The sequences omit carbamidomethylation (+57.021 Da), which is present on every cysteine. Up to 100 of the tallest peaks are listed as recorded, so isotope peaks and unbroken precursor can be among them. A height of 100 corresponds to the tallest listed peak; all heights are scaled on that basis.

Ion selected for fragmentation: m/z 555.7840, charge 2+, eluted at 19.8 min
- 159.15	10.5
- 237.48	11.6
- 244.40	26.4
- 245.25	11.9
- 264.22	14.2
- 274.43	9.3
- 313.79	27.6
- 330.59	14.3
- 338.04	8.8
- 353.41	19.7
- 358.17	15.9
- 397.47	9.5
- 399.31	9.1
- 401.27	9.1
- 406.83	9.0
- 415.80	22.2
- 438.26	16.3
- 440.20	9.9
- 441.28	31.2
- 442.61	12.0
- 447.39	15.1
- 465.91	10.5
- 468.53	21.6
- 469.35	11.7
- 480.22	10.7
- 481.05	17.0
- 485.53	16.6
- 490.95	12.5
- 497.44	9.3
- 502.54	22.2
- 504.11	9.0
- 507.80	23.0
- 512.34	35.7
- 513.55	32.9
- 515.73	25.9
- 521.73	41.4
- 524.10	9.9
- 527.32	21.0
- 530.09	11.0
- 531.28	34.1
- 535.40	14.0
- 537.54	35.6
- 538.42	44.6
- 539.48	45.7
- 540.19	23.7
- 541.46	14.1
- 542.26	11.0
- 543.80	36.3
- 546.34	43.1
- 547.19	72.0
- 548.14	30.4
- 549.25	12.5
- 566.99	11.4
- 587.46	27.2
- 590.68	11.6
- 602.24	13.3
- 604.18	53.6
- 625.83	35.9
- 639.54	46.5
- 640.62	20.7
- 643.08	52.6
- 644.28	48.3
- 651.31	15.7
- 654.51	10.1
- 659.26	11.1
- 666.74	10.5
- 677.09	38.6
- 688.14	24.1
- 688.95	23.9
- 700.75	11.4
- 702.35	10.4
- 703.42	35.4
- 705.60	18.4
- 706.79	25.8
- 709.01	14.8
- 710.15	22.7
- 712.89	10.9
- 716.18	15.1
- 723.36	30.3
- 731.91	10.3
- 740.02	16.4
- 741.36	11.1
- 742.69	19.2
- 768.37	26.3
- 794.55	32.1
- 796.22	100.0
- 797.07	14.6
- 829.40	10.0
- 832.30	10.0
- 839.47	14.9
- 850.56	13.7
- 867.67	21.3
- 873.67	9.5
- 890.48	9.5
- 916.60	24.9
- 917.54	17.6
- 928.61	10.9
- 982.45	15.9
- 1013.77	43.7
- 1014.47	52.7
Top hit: PPSWPSTNPK
P(correct): 0.99
Elemental formula: C51H75N13O15
Theoretical neutral mass: 1109.5506 Da
Intensity explained: 12%
Protein match: Prophage P1 protein 2, mitogenic factor, cell surface lipoprotein (lp_0625, F9UL89)
Protein positions: 148-157
Measured neutral mass: 1109.553 Da
Termini: one end was not made by the enzyme
Order taken from the database: W4-P5, S6-T7, N8-K10
Matched peaks: imm W at 159.15, b(3)-H2O+ at 264.22, y(3)+ at 358.17, a(4)+ at 440.20, y(5)+ at 546.34, precursor-H2O++ at 547.19, y(7)+ at 829.40, y(8)+ at 916.60, y(8)+ 13C at 917.54, y(9)+ at 1013.77

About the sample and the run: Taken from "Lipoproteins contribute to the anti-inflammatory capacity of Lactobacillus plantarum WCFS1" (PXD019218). Taxonomy: Lactiplantibacillus plantarum WCFS1. The sample: strain: WCFS1; material: culture supernatant proteins; medium: chemically defined medium; extract: TCA precipitation, SDS-PAGE gel slices; genotype: lgt deletion mutant; fraction: gel slice 5. Enzymatic digestion was performed using trypsin. The instrument in this experiment was LTQ Orbitrap; ions were fragmented by CID. Fragment tolerance: 0.5 m/z.